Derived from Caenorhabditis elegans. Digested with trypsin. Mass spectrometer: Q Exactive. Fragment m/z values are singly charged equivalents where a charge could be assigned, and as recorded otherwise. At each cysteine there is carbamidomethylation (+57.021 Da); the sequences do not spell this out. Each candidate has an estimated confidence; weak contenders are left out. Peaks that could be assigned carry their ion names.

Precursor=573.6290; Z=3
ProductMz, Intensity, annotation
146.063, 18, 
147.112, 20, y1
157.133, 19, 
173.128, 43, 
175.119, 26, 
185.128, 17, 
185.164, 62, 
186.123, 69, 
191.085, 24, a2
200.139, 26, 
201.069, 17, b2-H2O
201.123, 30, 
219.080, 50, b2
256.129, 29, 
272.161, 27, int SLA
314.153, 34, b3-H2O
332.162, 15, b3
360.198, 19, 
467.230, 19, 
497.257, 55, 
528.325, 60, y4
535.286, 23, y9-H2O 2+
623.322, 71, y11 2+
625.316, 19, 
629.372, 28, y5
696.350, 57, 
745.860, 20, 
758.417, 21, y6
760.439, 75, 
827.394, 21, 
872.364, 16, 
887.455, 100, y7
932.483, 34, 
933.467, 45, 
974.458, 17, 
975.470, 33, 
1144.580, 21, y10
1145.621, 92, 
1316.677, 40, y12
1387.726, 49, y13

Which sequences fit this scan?
MSLAATGTVEETPQRK
Certainty: 0.99